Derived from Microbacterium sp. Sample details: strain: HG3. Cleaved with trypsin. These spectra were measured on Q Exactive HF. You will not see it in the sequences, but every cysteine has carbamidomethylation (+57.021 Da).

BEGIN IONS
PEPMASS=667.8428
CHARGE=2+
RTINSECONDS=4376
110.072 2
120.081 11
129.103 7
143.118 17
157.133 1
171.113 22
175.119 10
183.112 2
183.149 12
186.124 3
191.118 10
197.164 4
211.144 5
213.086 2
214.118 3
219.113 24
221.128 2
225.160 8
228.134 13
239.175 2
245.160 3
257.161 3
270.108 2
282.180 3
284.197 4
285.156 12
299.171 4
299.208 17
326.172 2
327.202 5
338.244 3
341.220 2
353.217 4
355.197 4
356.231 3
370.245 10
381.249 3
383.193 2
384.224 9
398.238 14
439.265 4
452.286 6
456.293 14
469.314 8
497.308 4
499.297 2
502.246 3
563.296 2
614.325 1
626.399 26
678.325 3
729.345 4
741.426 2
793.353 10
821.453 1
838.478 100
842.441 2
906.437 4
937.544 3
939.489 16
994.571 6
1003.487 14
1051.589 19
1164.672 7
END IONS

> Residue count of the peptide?
Residues: 11.

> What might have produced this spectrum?
  FALPIDDM[Oxidation]LQR, 0.99

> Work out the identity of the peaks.
| m/z | ion |
|---|---|
| 219.11 | b2 |
| 939.49 | y8-CH4SO |
| 1003.49 | y8 |
| 120.08 | imm F |
| 175.12 | y1 |
| 191.12 | a2 |
| 793.35 | y6 |
| 906.44 | y7 |
| 678.33 | y5 |
| 502.25 | y8^2 |
| 842.44 | y7-CH4SO |
| 563.30 | y4 |
| 499.30 | y4-CH4SO |
| 614.33 | y5-CH4SO |
Probably co-isolated: AVLGGVPDGIPLAR, 2+, precursor 667.89. Ions: b2 171.11, b3 284.20, b4 341.22, b5 398.24, y4 456.29, b6 497.31, y6 626.40, y7 741.43, y8 838.48, y9 937.54, y10 994.57, y11 1051.59, y12 1164.67